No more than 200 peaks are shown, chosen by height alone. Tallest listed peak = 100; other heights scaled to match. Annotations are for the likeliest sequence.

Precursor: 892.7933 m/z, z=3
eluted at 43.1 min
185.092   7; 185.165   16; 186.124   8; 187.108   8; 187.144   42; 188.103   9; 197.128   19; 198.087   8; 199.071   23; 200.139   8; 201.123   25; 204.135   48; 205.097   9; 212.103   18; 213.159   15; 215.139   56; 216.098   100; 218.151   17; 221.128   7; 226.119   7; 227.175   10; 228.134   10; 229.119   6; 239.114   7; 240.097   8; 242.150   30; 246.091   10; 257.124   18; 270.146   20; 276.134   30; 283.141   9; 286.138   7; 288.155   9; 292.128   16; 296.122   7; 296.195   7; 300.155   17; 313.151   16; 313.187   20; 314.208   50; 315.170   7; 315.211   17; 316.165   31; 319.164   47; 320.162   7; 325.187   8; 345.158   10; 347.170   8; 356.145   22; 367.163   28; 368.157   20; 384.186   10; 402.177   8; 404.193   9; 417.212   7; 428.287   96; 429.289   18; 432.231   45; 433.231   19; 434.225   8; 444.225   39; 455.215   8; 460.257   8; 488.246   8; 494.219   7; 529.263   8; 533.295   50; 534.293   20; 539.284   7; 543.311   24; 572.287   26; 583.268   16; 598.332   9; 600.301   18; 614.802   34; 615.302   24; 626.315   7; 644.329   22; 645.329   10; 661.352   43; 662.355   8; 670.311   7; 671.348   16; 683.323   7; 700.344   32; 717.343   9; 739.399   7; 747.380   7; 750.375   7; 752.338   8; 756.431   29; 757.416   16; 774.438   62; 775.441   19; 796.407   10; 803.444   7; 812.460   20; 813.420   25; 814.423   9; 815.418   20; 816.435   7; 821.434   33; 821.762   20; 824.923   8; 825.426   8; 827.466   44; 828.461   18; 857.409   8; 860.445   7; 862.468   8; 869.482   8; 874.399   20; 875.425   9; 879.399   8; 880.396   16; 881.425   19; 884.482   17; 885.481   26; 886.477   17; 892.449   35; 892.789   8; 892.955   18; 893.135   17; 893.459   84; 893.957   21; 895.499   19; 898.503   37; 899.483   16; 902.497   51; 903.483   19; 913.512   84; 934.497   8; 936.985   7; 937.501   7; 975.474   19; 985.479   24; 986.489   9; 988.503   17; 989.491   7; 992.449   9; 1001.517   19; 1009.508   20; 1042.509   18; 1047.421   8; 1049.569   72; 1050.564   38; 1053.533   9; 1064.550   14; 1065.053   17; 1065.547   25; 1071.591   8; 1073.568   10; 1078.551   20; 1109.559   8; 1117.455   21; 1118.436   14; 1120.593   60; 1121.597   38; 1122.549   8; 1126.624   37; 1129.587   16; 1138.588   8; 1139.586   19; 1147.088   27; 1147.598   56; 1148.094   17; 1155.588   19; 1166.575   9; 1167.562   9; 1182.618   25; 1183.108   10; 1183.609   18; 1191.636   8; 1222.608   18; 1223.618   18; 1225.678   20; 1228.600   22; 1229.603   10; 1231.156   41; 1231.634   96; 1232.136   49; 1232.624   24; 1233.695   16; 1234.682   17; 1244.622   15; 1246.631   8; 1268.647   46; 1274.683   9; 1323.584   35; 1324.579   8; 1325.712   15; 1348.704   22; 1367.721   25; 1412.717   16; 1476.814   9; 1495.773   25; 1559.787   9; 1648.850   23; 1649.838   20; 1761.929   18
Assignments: [(216.098, "b(2)"), (1049.569, "y(9)"), (774.438, "y(7)"), (1120.593, "y(10)"), (1147.598, "y(20)++ isotope"), (902.497, "y(8)"), (533.295, "y(5)"), (204.135, "y(2)"), (319.164, "y(3)"), (661.352, "y(6)"), (1231.156, "y(22)++"), (444.225, "int. PAFQ"), (1050.564, "y(9) isotope"), (1121.597, "y(10) isotope"), (700.344, "int. PAFQQQ"), (316.165, "int. PAF"), (756.431, "y(7)-H2O"), (367.163, "b(4)-NH3"), (1147.088, "y(20)++"), (885.481, "y(8)-NH3"), (572.287, "int. PAFQQ"), (1065.547, "y(19)-H2O++ 2nd isotope"), (1182.618, "y(21)++"), (1648.850, "y(15)"), (199.071, "b(2)-NH3"), (1348.704, "y(12)"), (644.329, "y(6)-NH3"), (1228.600, "b(22)-NH3++"), (534.293, "y(5) isotope"), (775.441, "y(7) isotope"), (1761.929, "y(16)"), (1222.608, "y(22)-NH3++"), (1148.094, "y(20)++ 2nd isotope"), (886.477, "y(8)-NH3 isotope"), (884.482, "y(8)-H2O"), (1065.053, "y(19)-H2O++ isotope"), (300.155, "int. DLA"), (1233.695, "y(11)"), (757.416, "y(7)-NH3"), (313.151, "b(3)"), (1064.550, "y(19)-H2O++"), (384.186, "b(4)"), (796.407, "y(14)++"), (1073.568, "y(19)++"), (645.329, "y(6)-NH3 isotope"), (1476.814, "y(13)"), (283.141, "int. NPA"), (404.193, "int. FQQ"), (188.103, "a(2)"), (460.257, "int. LAFQ"), (187.108, "y(2)-NH3"), (198.087, "b(2)-H2O"), (824.923, "y(15)++"), (1138.588, "y(20)-NH3++"), (662.355, "y(6) isotope"), (186.124, "y(2)-H2O"), (347.170, "int. AFQ"), (892.789, "prec+++"), (825.426, "y(15)++ isotope"), (936.985, "y(17)-NH3++"), (286.138, "int. LGD"), (296.122, "b(3)-NH3")]
Best candidate: TNPAFQQQLGDKDLAFQLQTLDGK (confidence 0.99)
Mods: none
Monoisotopic mass: 2675.3555 Da
Precursor error: +1.0 ppm
Matched intensity: 37%
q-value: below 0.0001
Neutral mass: 2675.358 Da

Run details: Peptides were generated by digestion with trypsin. Spectra were acquired on Q Exactive.